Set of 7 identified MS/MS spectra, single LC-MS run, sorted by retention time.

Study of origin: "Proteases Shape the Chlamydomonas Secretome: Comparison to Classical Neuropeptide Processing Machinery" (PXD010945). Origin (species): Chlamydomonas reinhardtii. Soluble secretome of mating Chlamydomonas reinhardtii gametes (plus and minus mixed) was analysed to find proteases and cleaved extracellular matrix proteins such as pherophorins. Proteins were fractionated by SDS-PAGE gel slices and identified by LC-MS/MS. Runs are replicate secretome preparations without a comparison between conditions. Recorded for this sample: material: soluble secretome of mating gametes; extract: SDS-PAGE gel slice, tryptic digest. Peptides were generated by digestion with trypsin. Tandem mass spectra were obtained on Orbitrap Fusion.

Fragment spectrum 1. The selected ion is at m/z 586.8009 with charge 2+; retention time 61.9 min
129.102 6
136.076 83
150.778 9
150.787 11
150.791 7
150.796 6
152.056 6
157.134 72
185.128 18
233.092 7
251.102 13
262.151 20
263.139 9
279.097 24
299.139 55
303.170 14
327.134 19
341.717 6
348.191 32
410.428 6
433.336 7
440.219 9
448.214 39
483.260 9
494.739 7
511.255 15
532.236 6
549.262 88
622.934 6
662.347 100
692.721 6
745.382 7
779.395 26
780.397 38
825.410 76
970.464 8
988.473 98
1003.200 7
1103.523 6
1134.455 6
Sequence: AIYYITGESR
Estimated confidence: very high, 99%
Other candidates: none
Formula: C53H81N13O17
Bond coverage: 6 of 9
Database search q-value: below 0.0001
Protein's organism: Chlamydomonas reinhardtii
Fragment assignments:
129.102 6 ?
136.076 83 imm. Y
150.778 9 ?
150.787 11 ?
150.791 7 ?
150.796 6 ?
152.056 6 ?
157.134 72 a2
185.128 18 b2
233.092 7 ?
251.102 13 ?
262.151 20 y2
263.139 9 ?
279.097 24 ?
299.139 55 int YY-CO
303.170 14 ?
327.134 19 int YY
341.717 6 ?
348.191 32 b3
410.428 6 ?
433.336 7 ?
440.219 9 int IYY
448.214 39 y4
483.260 9 a4
494.739 7 y8^2
511.255 15 b4
532.236 6 y5-NH3
549.262 88 y5
622.934 6 ?
662.347 100 y6
692.721 6 ?
745.382 7 ?
779.395 26 ?
780.397 38 ?
825.410 76 y7
970.464 8 y8-H2O
988.473 98 y8
1003.200 7 ?
1103.523 6 ?
1134.455 6 ?

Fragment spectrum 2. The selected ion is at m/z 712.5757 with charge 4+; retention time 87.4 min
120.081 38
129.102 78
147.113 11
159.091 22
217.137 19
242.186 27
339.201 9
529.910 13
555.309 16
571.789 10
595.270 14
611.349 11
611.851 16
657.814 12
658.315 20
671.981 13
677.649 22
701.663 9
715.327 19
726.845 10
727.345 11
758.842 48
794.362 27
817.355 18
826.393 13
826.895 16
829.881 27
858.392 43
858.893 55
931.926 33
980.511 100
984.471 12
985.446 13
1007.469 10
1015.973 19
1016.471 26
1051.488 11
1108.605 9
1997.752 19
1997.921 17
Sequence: IMWADEAPAFGAASDGDGDRNM(+15.99)VLGHK
Estimated confidence: high, 90%
Other candidates: none
Formula: C121H183N35O41S2
Bond coverage: 11 of 26
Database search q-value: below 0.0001
Protein's organism: Chlamydomonas reinhardtii
Fragment assignments:
120.081 38 imm. F
129.102 78 y1-H2O
147.113 11 y1
159.091 22 imm. W
217.137 19 a2
242.186 27 ?
339.201 9 ?
529.910 13 y15^3
555.309 16 ?
571.789 10 y10^2
595.270 14 ?
611.349 11 ?
611.851 16 ?
657.814 12 y12^2
658.315 20 ?
671.981 13 ?
677.649 22 y20^3
701.663 9 ?
715.327 19 y13^2
726.845 10 y14-CH4SO^2
727.345 11 y14-CH4SO^2 13C
758.842 48 y14^2
794.362 27 y15^2
817.355 18 b7
826.393 13 y17-CH4SO^2
826.895 16 y17-CH4SO^2 13C
829.881 27 y16^2
858.392 43 y17^2
858.893 55 y17^2 13C
931.926 33 y18^2
980.511 100 ?
984.471 12 ?
985.446 13 b9
1007.469 10 ?
1015.973 19 y20^2
1016.471 26 y20^2 13C
1051.488 11 y21^2
1108.605 9 ?
1997.752 19 ?
1997.921 17 ?

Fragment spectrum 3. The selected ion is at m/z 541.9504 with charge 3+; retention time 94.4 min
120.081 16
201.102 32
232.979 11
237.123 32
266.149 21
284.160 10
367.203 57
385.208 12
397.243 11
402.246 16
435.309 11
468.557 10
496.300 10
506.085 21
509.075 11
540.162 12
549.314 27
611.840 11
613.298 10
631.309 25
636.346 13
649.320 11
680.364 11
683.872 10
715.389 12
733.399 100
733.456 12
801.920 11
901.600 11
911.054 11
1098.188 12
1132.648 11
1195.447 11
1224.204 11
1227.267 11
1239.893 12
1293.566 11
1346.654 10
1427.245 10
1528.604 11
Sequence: TYTPSVIEPSFGIGR
Estimated confidence: high, 90%
Other candidates: none
Formula: C74H114N18O23
Bond coverage: 6 of 14
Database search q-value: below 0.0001
Protein's organism: Chlamydomonas reinhardtii
Fragment assignments:
120.081 16 imm. F
201.102 32 ?
232.979 11 ?
237.123 32 a2
266.149 21 int PSV-H2O
284.160 10 int PSV
367.203 57 y7^2
385.208 12 int TPSV
397.243 11 int PSVI
402.246 16 y4
435.309 11 ?
468.557 10 ?
496.300 10 ?
506.085 21 ?
509.075 11 ?
540.162 12 ?
549.314 27 y5
611.840 11 ?
613.298 10 ?
631.309 25 b6-H2O
636.346 13 y6
649.320 11 b6
680.364 11 y13^2
683.872 10 ?
715.389 12 y7-H2O
733.399 100 y7
733.456 12 ?
801.920 11 ?
901.600 11 ?
911.054 11 ?
1098.188 12 ?
1132.648 11 ?
1195.447 11 ?
1224.204 11 ?
1227.267 11 ?
1239.893 12 ?
1293.566 11 ?
1346.654 10 ?
1427.245 10 ?
1528.604 11 ?

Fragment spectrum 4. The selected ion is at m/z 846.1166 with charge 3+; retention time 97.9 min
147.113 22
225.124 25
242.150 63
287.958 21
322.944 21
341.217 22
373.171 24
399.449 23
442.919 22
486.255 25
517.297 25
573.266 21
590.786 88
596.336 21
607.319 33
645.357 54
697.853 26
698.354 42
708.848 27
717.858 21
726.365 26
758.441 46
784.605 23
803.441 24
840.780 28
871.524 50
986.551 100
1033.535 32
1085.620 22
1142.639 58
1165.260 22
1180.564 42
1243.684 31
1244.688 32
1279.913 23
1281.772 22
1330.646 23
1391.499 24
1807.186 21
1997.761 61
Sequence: IQVEHPVTEM(+15.99)ITGVDLIQEQIK
Estimated confidence: very high, 99%
Other candidates: none
Formula: C111H186N28O37S
Bond coverage: 15 of 21
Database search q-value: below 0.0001
Protein's organism: Chlamydomonas reinhardtii
Fragment assignments:
147.113 22 y1
225.124 25 b2-NH3
242.150 63 b2
287.958 21 ?
322.944 21 ?
341.217 22 b3
373.171 24 int TGVD
399.449 23 ?
442.919 22 ?
486.255 25 ?
517.297 25 y4
573.266 21 ?
590.786 88 b10^2
596.336 21 ?
607.319 33 b5
645.357 54 y5
697.853 26 b12^2
698.354 42 b12^2 13C
708.848 27 ?
717.858 21 ?
726.365 26 b13^2
758.441 46 y6
784.605 23 ?
803.441 24 b7
840.780 28 ?
871.524 50 y7
986.551 100 y8
1033.535 32 b9
1085.620 22 y9
1142.639 58 y10
1165.260 22 ?
1180.564 42 b10
1243.684 31 y11
1244.688 32 y11 13C
1279.913 23 ?
1281.772 22 ?
1330.646 23 ?
1391.499 24 ?
1807.186 21 ?
1997.761 61 ?

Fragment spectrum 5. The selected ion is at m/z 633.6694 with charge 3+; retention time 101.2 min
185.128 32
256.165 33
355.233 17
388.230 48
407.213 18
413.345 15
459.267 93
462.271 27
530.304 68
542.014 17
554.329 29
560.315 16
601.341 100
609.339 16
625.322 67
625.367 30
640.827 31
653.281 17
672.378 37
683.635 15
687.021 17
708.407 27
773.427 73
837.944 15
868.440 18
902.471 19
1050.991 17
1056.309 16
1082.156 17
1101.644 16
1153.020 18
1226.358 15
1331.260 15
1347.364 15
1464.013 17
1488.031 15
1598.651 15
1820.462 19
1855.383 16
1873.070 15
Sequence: LAAVQAAATEAETAAAAAAAR
Estimated confidence: very high, 99%
Other candidates: none
Formula: C79H135N25O29
Bond coverage: 12 of 20
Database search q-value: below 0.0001
Protein's organism: Chlamydomonas reinhardtii
Fragment assignments:
185.128 32 b2
256.165 33 b3
355.233 17 b4
388.230 48 y4
407.213 18 ?
413.345 15 ?
459.267 93 y5
462.271 27 ?
530.304 68 y6
542.014 17 ?
554.329 29 b6
560.315 16 ?
601.341 100 y7
609.339 16 ?
625.322 67 ?
625.367 30 b7
640.827 31 ?
653.281 17 ?
672.378 37 y8
683.635 15 ?
687.021 17 ?
708.407 27 ?
773.427 73 y9
837.944 15 ?
868.440 18 ?
902.471 19 y10
1050.991 17 ?
1056.309 16 ?
1082.156 17 ?
1101.644 16 ?
1153.020 18 ?
1226.358 15 ?
1331.260 15 ?
1347.364 15 ?
1464.013 17 ?
1488.031 15 ?
1598.651 15 ?
1820.462 19 ?
1855.383 16 ?
1873.070 15 ?

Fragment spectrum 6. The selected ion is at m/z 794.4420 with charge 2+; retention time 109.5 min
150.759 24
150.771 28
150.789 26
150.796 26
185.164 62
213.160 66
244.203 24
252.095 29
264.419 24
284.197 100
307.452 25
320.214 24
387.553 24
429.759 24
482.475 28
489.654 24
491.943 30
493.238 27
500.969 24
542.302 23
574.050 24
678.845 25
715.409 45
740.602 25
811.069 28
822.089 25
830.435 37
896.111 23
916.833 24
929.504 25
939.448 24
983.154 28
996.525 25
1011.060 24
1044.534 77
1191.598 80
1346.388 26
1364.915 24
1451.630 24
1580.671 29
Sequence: VIALFDVDGTLTAPR
Estimated confidence: very high, 99%
Other candidates: none
Formula: C72H118N18O22
Bond coverage: 7 of 14
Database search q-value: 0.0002
Protein's organism: Chlamydomonas reinhardtii
Fragment assignments:
150.759 24 ?
150.771 28 ?
150.789 26 ?
150.796 26 ?
185.164 62 a2
213.160 66 b2
244.203 24 ?
252.095 29 ?
264.419 24 ?
284.197 100 b3
307.452 25 ?
320.214 24 ?
387.553 24 ?
429.759 24 ?
482.475 28 ?
489.654 24 ?
491.943 30 ?
493.238 27 ?
500.969 24 ?
542.302 23 ?
574.050 24 ?
678.845 25 ?
715.409 45 y7
740.602 25 ?
811.069 28 ?
822.089 25 ?
830.435 37 y8
896.111 23 ?
916.833 24 ?
929.504 25 y9
939.448 24 ?
983.154 28 ?
996.525 25 ?
1011.060 24 ?
1044.534 77 y10
1191.598 80 y11
1346.388 26 ?
1364.915 24 ?
1451.630 24 ?
1580.671 29 ?

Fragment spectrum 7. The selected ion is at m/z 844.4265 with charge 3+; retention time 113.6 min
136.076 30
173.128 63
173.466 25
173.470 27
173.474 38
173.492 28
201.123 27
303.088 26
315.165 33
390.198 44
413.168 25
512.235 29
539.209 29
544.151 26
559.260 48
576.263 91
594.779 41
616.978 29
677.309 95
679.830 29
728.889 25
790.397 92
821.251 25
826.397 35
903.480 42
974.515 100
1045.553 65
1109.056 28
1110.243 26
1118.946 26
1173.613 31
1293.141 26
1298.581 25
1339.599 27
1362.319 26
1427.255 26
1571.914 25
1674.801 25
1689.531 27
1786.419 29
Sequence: SINPDEAVAYGAAVQAAILTGEGGEK
Estimated confidence: high, 90%
Other candidates: none
Formula: C109H175N29O40
Bond coverage: 11 of 25
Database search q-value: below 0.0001
Fragment assignments:
136.076 30 imm. Y
173.128 63 a2
173.466 25 ?
173.470 27 ?
173.474 38 ?
173.492 28 ?
201.123 27 b2
303.088 26 ?
315.165 33 b3
390.198 44 y4
413.168 25 int PDEA
512.235 29 int PDEAV
539.209 29 ?
544.151 26 ?
559.260 48 ?
576.263 91 y6
594.779 41 ?
616.978 29 ?
677.309 95 y7
679.830 29 ?
728.889 25 ?
790.397 92 y8
821.251 25 ?
826.397 35 b8
903.480 42 y9
974.515 100 y10
1045.553 65 y11
1109.056 28 y23^2
1110.243 26 ?
1118.946 26 ?
1173.613 31 y12
1293.141 26 ?
1298.581 25 ?
1339.599 27 ?
1362.319 26 ?
1427.255 26 ?
1571.914 25 ?
1674.801 25 ?
1689.531 27 ?
1786.419 29 ?